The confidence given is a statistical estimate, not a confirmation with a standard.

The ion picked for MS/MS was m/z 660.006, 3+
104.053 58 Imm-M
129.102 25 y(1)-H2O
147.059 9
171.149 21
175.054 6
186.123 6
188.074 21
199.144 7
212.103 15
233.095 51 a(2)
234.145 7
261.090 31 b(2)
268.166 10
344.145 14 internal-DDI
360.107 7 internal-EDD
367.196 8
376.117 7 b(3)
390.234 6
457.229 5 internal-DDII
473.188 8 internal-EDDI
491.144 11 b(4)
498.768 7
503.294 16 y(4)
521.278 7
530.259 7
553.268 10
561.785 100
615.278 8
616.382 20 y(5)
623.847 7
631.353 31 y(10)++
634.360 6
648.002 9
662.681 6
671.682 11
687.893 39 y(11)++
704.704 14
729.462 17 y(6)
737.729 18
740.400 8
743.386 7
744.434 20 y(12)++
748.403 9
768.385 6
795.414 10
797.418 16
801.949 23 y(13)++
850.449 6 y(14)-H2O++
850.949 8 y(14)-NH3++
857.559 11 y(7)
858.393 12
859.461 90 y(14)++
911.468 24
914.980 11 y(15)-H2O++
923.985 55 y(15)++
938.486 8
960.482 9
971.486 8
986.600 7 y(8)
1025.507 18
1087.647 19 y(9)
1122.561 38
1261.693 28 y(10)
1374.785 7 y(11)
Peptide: MEDDIIC(+71.04)TEKIIAERK (prob. 0.90)
Modified residues: propionamide on C7; Elemental formula: C83H144N22O29S2; Share of listed intensity explained: 56%; Bond coverage: 12 of 15; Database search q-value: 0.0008; Measured neutral mass: 1976.996 Da

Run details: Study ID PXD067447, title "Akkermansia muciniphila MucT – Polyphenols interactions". Source species: Akkermansia muciniphila ATCC BAA-835. The sample: strain: MucT (ATCC BAA-835); material: cells; medium: basal medium; treatment: vehicle control; time: 21 h. The enzyme used for digestion was trypsin. Instrument: Orbitrap Exploris 480 (fragmentation by HCD).